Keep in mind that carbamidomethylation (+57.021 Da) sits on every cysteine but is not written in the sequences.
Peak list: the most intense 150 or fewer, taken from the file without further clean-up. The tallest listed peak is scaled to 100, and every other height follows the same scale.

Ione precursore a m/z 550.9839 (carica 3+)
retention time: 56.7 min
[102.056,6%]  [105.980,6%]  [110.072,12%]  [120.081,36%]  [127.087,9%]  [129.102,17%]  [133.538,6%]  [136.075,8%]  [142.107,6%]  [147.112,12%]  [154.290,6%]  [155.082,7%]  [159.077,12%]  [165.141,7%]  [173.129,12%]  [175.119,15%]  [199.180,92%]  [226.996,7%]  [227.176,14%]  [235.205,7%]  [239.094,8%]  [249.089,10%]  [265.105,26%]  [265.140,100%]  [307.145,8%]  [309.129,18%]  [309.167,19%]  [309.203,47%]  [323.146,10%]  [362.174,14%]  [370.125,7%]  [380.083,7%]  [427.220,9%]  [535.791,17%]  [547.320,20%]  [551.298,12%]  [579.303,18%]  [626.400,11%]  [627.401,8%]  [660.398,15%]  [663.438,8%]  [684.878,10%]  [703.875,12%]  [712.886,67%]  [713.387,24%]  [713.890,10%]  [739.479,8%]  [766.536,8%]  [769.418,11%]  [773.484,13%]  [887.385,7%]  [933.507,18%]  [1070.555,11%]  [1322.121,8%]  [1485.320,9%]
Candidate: LIGPLSHCILTSALR
Confidence in the match: 99%
PTMs: only the fixed ones
Molecular formula: C73H127N21O20S
Calculated monoisotopic mass: 1649.9287 Da
Mass error: +0.7 ppm
From protein: Processing of 1, ribonuclease P/MRP family, (S. cerevisiae) (Pop1, Q8K205)
Position in protein: 434-448
Taxon: Mus musculus
Residues the ladder does not order: G3-L5, T11-L14
Assignments: 199.180 a2, 712.886 y13²⁺, 713.387 y13²⁺+i, 547.320 y5, 933.507 y8, 579.303 y10²⁺, 535.791 y9²⁺, 175.119 y1, 660.398 y6, 227.176 b2, 773.484 y7, 703.875 y13-H2O²⁺, 110.072 immonium H, 1070.555 y9, 769.418 y14²⁺, 713.890 y13²⁺+2i

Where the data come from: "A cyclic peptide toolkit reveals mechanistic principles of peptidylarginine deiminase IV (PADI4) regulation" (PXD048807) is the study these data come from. The sample was obtained from Mus musculus. Recorded for this sample: strain: E14 mouse embryonic stem cells; material: cell lysate; genotype: stable expression of human PADI4; extract: cyclic peptide pull-down. The proteins were cleaved with trypsin. MS2 spectra: HCD, acquired on Q Exactive.